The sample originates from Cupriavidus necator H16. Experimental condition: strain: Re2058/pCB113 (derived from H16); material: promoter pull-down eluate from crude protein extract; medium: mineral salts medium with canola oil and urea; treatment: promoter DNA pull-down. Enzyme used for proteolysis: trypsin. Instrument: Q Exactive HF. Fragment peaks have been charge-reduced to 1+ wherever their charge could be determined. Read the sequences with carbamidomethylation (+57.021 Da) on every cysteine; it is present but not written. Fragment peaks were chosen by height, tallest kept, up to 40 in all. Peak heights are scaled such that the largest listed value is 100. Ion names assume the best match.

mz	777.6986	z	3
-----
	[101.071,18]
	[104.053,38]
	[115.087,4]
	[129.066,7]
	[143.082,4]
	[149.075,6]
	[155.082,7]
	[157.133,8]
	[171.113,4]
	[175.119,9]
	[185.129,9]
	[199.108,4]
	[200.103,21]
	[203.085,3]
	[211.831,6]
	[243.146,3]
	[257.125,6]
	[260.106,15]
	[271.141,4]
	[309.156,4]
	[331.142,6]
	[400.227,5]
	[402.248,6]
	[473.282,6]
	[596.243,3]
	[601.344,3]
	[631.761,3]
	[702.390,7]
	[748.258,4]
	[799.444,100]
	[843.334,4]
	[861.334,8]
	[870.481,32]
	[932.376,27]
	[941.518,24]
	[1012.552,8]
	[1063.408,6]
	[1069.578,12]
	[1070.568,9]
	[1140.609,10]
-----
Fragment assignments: 175.119 (y1+); 402.248 (y4+); 473.282 (y5+); 601.344 (y6+); 702.390 (y7+); 799.444 (y8+); 400.227 (y8++); 870.481 (y9+); 941.518 (y10+); 1012.552 (y11+); 1069.578 (y12+); 1140.609 (y13+); 185.129 (b2+); 861.334 (b8+); 932.376 (b9+); 1063.408 (b10+); 843.334 (b8-H2O+); 157.133 (a2+); 115.087 (int(AA-CO)); 129.066 (int(AG)); 143.082 (int(AA)); 171.113 (int(GL)); 199.108 (int(PT)); 200.103 (int(QA)); 203.085 (int(AM)); 257.125 (int(QAG)); 260.106 (int(MQ)); 271.141 (int(AGAA)); 331.142 (int(AMQ)); 101.071 (Q immonium); 104.053 (M immonium)
Leading candidate: LADDCQSAAMQAGAAAPTQAGGLR
ID confidence: 99%
Molecular formula: C93H155N31O35S2; Calculated monoisotopic mass: 2330.0743 Da; Mass error: -0.2 ppm; Share of listed intensity explained: 90%; Backbone bonds with an ion: 15 of 23; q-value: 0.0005; Protein match: Hypothetical membrane associated protein (H16_A2637, Q0K8F2); Species: Cupriavidus necator; Measured neutral mass: 2330.074 Da; Stretches of unproven order: L1-A2, D3-A8, G21-L23